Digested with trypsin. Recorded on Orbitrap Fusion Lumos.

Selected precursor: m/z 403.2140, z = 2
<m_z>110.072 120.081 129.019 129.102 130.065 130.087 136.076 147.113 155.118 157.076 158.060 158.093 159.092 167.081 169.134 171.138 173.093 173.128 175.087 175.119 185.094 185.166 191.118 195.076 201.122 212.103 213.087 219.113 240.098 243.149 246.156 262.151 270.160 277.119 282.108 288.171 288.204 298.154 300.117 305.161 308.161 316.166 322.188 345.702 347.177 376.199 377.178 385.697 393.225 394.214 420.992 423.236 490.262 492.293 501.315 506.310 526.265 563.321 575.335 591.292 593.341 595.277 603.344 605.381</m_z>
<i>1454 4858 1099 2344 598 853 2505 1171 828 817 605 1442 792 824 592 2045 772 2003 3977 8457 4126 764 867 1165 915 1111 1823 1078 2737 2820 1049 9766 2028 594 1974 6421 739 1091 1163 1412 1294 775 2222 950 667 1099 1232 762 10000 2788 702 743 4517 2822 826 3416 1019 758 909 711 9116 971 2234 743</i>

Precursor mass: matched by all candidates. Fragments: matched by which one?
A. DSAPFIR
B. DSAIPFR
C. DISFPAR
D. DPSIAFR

Option D: DPSIAFR. Matching the b and y ions to the spectrum gives 3 for A, 3 for B, 3 for C and 8 for D.

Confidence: secure
Peak annotations: 175.119 = y1, 322.188 = y2, 393.225 = y3, 506.310 = y4, 593.341 = y5, 345.702 = y6++, 213.087 = b2, 300.117 = b3, 158.093 = y1-NH3, 305.161 = y2-NH3, 376.199 = y3-NH3, 575.335 = y5-H2O, 288.171 = y5-H2O++, 195.076 = b2-H2O, 282.108 = b3-H2O, 185.094 = a2, 173.128 = int(SI-CO), 191.118 = int(AF-CO), 201.122 = int(SI), 219.113 = int(AF), 120.081 = immonium F